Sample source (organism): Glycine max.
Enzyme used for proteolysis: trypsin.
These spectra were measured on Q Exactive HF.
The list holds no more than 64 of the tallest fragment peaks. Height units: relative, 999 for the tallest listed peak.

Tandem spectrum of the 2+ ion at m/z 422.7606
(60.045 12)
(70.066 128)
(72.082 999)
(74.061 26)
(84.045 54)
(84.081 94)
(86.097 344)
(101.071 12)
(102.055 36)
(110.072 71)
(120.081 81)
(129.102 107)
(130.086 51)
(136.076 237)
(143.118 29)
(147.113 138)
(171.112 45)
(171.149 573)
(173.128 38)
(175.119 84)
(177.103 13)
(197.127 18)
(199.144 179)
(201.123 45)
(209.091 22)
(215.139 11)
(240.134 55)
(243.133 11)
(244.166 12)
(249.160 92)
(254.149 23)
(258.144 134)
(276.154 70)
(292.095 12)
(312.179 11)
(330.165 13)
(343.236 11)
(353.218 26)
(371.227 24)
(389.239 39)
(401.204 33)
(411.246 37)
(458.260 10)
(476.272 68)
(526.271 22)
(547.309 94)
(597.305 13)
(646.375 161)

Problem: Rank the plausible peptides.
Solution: VVVASLEK
Certainty: very strong

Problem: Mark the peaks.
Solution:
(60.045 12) Imm-S
(70.066 128) ?
(72.082 999) Imm-V
(74.061 26) ?
(84.045 54) Imm-E-H2O
(84.081 94) Imm-K-NH3
(86.097 344) Imm-L/I
(101.071 12) ?
(102.055 36) Imm-E
(110.072 71) ?
(120.081 81) ?
(129.102 107) y1-H2O
(130.086 51) y1-NH3
(136.076 237) ?
(143.118 29) int(VA-CO)
(147.113 138) y1
(171.112 45) int(VA)
(171.149 573) a2
(173.128 38) int(SL-CO)
(175.119 84) ?
(177.103 13) ?
(197.127 18) ?
(199.144 179) b2
(201.123 45) int(SL)
(209.091 22) ?
(215.139 11) int(LE-CO)
(240.134 55) ?
(243.133 11) int(LE)
(244.166 12) ?
(249.160 92) ?
(254.149 23) ?
(258.144 134) y2-H2O
(276.154 70) y2
(292.095 12) ?
(312.179 11) ?
(330.165 13) int(SLE)
(343.236 11) ?
(353.218 26) ?
(371.227 24) y3-H2O
(389.239 39) y3
(401.204 33) int(ASLE)
(411.246 37) ?
(458.260 10) y4-H2O
(476.272 68) y4
(526.271 22) ?
(547.309 94) y5
(597.305 13) ?
(646.375 161) y6